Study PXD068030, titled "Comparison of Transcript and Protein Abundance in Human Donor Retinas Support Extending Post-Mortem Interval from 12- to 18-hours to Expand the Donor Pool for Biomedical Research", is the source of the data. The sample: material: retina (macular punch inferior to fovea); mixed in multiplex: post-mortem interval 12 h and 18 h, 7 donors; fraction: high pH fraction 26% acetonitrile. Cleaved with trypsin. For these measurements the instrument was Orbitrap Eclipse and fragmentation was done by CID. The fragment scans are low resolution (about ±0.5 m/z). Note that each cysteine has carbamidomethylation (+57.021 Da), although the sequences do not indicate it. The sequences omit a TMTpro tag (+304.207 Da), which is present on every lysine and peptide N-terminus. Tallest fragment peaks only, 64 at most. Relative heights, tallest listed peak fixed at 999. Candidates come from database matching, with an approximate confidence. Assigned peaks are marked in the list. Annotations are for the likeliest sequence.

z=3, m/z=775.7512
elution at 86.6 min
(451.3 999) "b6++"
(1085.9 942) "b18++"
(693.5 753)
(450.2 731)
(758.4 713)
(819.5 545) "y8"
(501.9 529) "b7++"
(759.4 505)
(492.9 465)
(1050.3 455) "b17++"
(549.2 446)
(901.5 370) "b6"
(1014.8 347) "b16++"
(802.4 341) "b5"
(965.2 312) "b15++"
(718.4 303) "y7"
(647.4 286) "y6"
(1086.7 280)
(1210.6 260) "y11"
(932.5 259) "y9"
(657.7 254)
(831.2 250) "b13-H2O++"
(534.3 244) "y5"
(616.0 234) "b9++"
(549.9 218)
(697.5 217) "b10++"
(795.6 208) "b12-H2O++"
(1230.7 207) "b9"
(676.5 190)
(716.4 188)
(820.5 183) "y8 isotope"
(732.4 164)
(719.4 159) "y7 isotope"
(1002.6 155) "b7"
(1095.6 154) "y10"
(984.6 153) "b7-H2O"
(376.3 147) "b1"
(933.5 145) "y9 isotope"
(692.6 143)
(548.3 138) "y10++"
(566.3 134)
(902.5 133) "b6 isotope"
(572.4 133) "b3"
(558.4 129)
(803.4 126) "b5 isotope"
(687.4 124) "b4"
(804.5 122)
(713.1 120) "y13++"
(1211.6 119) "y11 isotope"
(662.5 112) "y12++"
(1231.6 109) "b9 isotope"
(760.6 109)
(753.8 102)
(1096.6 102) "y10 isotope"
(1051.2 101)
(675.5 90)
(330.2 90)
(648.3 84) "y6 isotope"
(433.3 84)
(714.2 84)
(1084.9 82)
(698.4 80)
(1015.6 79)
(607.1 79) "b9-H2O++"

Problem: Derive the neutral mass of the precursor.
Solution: The expression (m/z − 1.00728) × 3 evaluates to 2324.232 Da.

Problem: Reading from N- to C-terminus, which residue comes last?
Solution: Histidine (H).

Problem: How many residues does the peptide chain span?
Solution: Residue count: 19.

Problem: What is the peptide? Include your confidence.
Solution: APVDDVTLDYLTALHVAAH (very strong, 99%)

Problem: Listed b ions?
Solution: b1, b3, b4, b5, b6, b7, b9, b10, b15, b16, b17 and b18.

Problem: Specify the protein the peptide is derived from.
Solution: Ankyrin-2 (ANK2, Q01484), residues 356 to 374.

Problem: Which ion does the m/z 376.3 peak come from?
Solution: Ion b1 is the peak at m/z 376.3: the first residue (A), charge 1+.